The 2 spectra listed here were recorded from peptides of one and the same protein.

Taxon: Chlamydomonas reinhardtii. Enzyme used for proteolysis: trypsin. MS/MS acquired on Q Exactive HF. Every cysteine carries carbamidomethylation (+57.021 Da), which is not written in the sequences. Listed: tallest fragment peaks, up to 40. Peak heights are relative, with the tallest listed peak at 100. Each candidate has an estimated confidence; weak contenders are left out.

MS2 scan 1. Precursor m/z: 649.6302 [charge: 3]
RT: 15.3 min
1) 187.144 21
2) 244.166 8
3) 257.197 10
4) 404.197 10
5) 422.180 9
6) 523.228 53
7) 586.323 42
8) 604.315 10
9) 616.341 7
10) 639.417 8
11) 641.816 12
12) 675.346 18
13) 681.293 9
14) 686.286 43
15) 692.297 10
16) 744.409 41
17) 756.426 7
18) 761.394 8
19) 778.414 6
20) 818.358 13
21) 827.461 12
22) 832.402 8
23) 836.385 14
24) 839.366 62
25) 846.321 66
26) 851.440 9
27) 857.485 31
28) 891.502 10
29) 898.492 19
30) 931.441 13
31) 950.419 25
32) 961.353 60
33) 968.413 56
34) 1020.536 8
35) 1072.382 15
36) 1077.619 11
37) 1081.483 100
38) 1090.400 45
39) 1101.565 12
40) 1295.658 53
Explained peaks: {"422.180": "y3", "523.228": "y4", "686.286": "y5", "846.321": "y6", "961.353": "y7", "1090.400": "y8", "616.341": "b5", "744.409": "b7", "857.485": "b8", "1101.565": "b10", "1072.382": "y8-H2O"}
Proposed peptides:
  KVLQM[Oxidation]AGIEDCYTCSR (prob. 0.99)

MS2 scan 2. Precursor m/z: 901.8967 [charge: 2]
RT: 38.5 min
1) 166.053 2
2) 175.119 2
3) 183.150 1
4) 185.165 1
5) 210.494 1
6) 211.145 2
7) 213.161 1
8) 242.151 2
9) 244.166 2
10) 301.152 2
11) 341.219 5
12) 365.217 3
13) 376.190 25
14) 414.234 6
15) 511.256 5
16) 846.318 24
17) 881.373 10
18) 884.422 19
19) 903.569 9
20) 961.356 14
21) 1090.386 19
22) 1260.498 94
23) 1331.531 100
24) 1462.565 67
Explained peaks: {"175.119": "y1", "846.318": "y6", "961.356": "y7", "1090.386": "y8", "1260.498": "y10", "1331.531": "y11", "1462.565": "y12", "213.161": "b2", "341.219": "b3", "185.165": "a2", "242.151": "internal-LQ"}
Proposed peptides:
  VLQMAGIEDCYTCSR (prob. 0.99)

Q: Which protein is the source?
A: Small ribosomal subunit protein uS5 (CHLRE_01g039250v5, A0A2K3E794).

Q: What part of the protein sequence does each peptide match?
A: KVLQMAGIEDCYTCSR (210-225), VLQMAGIEDCYTCSR (211-225).

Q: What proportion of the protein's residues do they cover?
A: 6% of the sequence (16 out of 286 residues).